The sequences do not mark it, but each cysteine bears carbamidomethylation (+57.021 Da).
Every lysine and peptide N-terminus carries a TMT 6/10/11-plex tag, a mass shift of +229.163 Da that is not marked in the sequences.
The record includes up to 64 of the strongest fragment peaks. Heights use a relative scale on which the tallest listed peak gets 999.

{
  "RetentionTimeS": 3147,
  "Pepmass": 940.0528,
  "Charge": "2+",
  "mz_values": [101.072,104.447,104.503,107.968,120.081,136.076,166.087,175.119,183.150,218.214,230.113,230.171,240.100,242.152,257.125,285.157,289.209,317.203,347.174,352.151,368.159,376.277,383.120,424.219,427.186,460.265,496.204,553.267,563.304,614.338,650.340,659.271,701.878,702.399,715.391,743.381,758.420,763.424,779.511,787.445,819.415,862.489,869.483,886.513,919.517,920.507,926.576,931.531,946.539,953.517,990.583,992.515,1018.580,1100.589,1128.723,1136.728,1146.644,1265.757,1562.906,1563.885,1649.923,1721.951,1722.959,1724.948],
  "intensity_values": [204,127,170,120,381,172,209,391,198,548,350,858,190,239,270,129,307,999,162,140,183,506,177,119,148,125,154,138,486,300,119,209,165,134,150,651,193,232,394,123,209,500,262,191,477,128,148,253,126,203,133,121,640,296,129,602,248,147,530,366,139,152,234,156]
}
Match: SPAEEPLFPAPLLLR (confidence 90%)
Theoretical neutral mass: 1878.0818 Da | Error: +4.9 ppm | Explained intensity: 38% | Backbone bonds with an ion: 6 of 14 | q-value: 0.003 | Protein's organism: Rattus norvegicus | Precursor neutral mass: 1878.091 Da
Peaks accounted for: imm F = 120.081, y1 = 175.119, cleaved tag = 230.171, a1 = 289.209, b1 = 317.203, PAEE internal = 427.186, b4 = 614.338, b5 = 743.381, y7 = 779.511, y8 = 926.576, prec-17^2 = 931.531, b7 = 953.517, b8 = 1100.589, y10 = 1136.728, y11 = 1265.757, y14 = 1562.906

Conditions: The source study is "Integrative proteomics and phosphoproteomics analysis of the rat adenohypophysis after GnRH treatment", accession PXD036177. This one is from Rattus norvegicus. Protein cleavage by trypsin. These are HCD spectra acquired on Q Exactive HF.